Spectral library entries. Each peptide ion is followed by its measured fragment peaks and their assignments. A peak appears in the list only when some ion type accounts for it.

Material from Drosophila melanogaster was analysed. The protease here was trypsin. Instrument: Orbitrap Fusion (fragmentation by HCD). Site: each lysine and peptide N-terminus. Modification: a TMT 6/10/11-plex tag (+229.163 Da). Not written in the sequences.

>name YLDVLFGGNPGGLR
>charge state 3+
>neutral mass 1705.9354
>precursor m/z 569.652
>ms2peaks
120.081(39.9%) imm. F,
158.093(1.6%) y(1)-NH3,
175.119(7.1%) y(1),
177.102(1.6%) internal FG-CO,
205.097(4.1%) internal FG,
212.103(3.4%) internal NP,
229.093(1.7%) internal GGN,
230.170(6.4%) cleaved tag,
250.153(5.7%) y(5)++,
262.119(1.6%) internal FGG,
325.187(3.1%) internal PGGL,
328.198(1.1%) y(3)-NH3,
345.225(1.9%) y(3),
365.239(2.5%) a(1),
376.162(1.5%) internal FGGN,
385.220(1.4%) y(4)-NH3,
393.234(8.0%) b(1),
402.246(6.7%) y(4),
478.323(1.0%) a(2),
482.272(10.4%) y(5)-NH3,
499.299(28.1%) y(5),
506.318(6.4%) b(2),
596.315(2.1%) y(6)-NH3,
613.342(3.5%) y(6),
621.345(100.0%) b(3),
670.363(11.7%) y(7),
692.419(6.3%) a(4),
710.357(2.4%) y(8)-NH3,
720.414(54.2%) b(4),
727.385(42.2%) y(8),
805.503(3.4%) a(5),
833.498(22.8%) b(5),
857.427(1.5%) y(9)-NH3,
858.430(1.5%) y(9)-NH3 M+1,
874.454(26.6%) y(9),
987.537(1.6%) y(10),
988.541(1.8%) y(10) M+1
END
Probability: 99%

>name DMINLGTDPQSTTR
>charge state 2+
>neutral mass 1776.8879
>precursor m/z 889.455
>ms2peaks
158.093(1.5%) y(1)-NH3,
175.119(8.3%) y(1),
198.124(1.2%) internal PQ-CO,
226.119(5.8%) internal PQ,
230.170(14.5%) cleaved tag,
259.140(2.2%) y(2)-NH3,
276.166(1.9%) y(2),
295.140(1.1%) internal PQS-H2O,
313.151(2.6%) internal PQS,
345.197(22.8%) b(1),
377.214(1.4%) y(3),
447.220(1.4%) y(4)-NH3,
448.243(9.0%) a(2),
464.246(1.7%) y(4),
476.238(20.5%) b(2),
561.327(6.7%) a(3),
589.322(12.9%) b(3),
671.347(4.9%) y(6)-H2O,
672.328(5.2%) y(6)-NH3,
675.370(2.8%) a(4),
689.358(100.0%) y(6),
703.365(19.5%) b(4),
788.454(3.1%) a(5),
816.449(6.9%) b(5),
873.471(3.5%) b(6),
880.946(1.7%) parent-NH3++,
962.454(4.1%) y(9),
974.517(2.6%) b(7),
1071.537(1.6%) b(8)-H2O,
1072.522(2.8%) b(8)-NH3,
1075.537(1.7%) y(10),
1089.545(18.4%) b(8),
1189.580(4.0%) y(11),
1302.663(1.6%) y(12),
1303.671(1.7%) y(12) M+1,
1433.706(1.9%) y(13),
1434.709(2.8%) y(13) M+1
END
Probability: 99%

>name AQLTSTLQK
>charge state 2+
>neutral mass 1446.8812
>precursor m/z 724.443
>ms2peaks
230.170(100.0%) cleaved tag,
273.212(21.3%) a(1),
301.206(35.3%) b(1),
376.275(42.6%) y(1),
401.270(11.6%) a(2),
429.265(56.4%) b(2),
487.307(7.8%) y(2)-NH3,
504.333(29.4%) y(2),
514.354(15.7%) a(3),
542.349(27.1%) b(3),
615.401(4.4%) a(4),
617.417(18.7%) y(3),
625.385(3.2%) b(4)-H2O,
643.396(22.6%) b(4),
702.433(11.1%) a(5),
712.417(5.2%) b(5)-H2O,
715.441(6.3%) parent-H2O++,
715.935(10.3%) parent-NH3++,
718.465(13.8%) y(4),
730.428(15.9%) b(5),
803.481(7.2%) a(6),
805.496(24.3%) y(5),
813.465(12.0%) b(6)-H2O,
831.476(21.7%) b(6),
906.544(31.0%) y(6),
916.567(3.6%) a(7),
926.549(7.5%) b(7)-H2O,
944.560(14.9%) b(7),
1019.628(15.4%) y(7),
1044.622(2.5%) a(8),
1072.617(13.5%) b(8),
1130.659(3.9%) y(8)-NH3,
1147.686(10.4%) y(8)
END
Probability: 90%